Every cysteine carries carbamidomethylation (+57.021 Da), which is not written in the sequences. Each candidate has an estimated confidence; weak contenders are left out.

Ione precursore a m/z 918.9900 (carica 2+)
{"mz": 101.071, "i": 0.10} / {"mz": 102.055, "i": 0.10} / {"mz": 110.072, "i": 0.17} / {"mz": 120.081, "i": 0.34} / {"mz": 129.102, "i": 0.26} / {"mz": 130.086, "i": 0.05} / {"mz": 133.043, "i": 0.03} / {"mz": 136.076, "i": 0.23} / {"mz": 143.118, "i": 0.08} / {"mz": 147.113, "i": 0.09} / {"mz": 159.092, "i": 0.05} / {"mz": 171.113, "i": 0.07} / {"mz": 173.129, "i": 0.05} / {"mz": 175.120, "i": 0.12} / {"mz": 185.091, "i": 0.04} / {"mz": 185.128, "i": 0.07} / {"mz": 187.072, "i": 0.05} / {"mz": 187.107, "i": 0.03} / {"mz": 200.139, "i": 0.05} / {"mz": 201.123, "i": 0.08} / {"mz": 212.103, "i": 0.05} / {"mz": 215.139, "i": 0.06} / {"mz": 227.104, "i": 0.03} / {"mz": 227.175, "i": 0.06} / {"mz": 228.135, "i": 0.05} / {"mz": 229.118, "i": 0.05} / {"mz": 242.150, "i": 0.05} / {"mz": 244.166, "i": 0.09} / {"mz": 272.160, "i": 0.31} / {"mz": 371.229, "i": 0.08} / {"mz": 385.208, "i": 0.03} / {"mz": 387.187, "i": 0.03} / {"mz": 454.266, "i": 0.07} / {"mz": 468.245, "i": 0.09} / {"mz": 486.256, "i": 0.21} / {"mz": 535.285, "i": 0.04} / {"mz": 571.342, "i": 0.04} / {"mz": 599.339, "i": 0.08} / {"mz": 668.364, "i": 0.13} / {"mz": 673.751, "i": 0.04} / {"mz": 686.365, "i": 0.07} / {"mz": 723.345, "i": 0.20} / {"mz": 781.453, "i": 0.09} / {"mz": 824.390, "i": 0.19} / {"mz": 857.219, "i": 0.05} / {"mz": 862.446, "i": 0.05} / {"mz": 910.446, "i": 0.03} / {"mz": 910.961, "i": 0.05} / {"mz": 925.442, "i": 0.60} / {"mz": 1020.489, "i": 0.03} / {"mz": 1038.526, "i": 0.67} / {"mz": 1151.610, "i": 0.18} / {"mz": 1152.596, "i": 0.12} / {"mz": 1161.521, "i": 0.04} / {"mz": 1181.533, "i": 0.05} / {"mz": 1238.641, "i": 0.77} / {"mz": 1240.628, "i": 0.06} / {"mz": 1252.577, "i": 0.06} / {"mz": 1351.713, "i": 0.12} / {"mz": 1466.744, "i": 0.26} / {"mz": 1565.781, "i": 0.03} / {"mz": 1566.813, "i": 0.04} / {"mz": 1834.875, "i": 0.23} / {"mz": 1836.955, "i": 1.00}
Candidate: TGIVDISILTTGMSTTAR (0.99)
PTMs: none; Intensity explained: 56%; Cleavages seen: 11 of 17; From protein: DNA replication licensing factor MCM4 (MCM4, E1C2U4); Taxon: Gallus gallus; Precursor neutral mass: 1835.965 Da; Order not shown by the fragments: T1-I3, G12-M13, S14-A17
Fragment assignments:
143.12	internal GI-28
171.11	internal GI
173.13	internal IS-28
175.12	y1
201.12	internal IS
215.14	internal LT
227.18	internal IL
229.12	internal DI
244.17	a3
272.16	b3
371.23	b4
385.21	internal GIVD
468.25	b5-18
486.26	b5
535.29	y5
571.34	a6
599.34	b6
668.36	b7-18
686.37	b7
723.35	y7
781.45	b8-18
824.39	y8
925.44	y9
1038.53	y10
1151.61	y11
1238.64	y12
1351.71	y13
1466.74	y14

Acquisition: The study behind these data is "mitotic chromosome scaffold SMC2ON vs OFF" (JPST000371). organism=Gallus gallus. Recorded for this sample: material: mitotic chromosome scaffold; silac mix: SMC2 on versus SMC2 off. The proteins underwent trypsin digestion. Instrument: LTQ Orbitrap Velos.